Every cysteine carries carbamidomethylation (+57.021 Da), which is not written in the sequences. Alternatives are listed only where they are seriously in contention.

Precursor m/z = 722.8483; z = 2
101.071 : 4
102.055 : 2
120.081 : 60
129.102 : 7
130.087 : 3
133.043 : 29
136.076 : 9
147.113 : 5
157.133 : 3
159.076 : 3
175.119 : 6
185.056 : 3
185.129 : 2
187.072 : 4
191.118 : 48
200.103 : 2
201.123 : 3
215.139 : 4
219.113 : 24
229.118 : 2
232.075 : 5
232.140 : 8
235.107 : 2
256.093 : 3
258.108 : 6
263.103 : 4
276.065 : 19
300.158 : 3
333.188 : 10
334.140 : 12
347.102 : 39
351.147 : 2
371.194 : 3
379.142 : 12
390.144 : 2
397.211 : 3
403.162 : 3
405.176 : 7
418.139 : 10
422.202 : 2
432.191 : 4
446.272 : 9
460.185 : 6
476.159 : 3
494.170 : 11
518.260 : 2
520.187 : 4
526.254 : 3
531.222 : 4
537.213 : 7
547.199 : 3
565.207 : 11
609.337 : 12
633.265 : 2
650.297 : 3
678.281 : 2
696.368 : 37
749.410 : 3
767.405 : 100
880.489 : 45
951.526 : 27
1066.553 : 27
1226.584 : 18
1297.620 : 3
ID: FACDAIASYLTGR (confidence 99%)
Chemical formula: C63H97N17O20S; Calculated monoisotopic mass: 1443.6816 Da; Explained intensity: 86%; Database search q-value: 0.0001; Order not fixed by the main ion series: none
Fragment assignments: [(175.119, "y1"), (232.140, "y2"), (333.188, "y3"), (446.272, "y4"), (609.337, "y5"), (696.368, "y6"), (767.405, "y7"), (880.489, "y8"), (951.526, "y9"), (1066.553, "y10"), (1226.584, "y11"), (1297.620, "y12"), (219.113, "b2"), (379.142, "b3"), (494.170, "b4"), (565.207, "b5"), (476.159, "b4-H2O"), (547.199, "b5-H2O"), (191.118, "a2"), (351.147, "a3"), (537.213, "a5"), (157.133, "internal-AI-CO"), (159.076, "internal-AS"), (185.129, "internal-AI"), (187.072, "internal-DA"), (215.139, "internal-LT"), (232.075, "internal-AC"), (276.065, "internal-CD"), (347.102, "internal-ACD"), (371.194, "internal-DAIA"), (418.139, "internal-ACDA"), (460.185, "internal-CDAI"), (120.081, "immonium F"), (133.043, "immonium C(cam)"), (136.076, "immonium Y")]

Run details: The origin of the sample is Giardia lamblia ATCC 50803. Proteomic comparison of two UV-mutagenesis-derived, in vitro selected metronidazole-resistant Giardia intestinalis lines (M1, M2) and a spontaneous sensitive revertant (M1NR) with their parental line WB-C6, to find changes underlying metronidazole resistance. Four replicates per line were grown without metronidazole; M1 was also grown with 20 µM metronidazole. The sample: material: trophozoite cells; medium: TYI-S-33; strain: WB-C6; genotype: parental, metronidazole sensitive. Digestion: trypsin. Setup: Q Exactive Plus, HCD.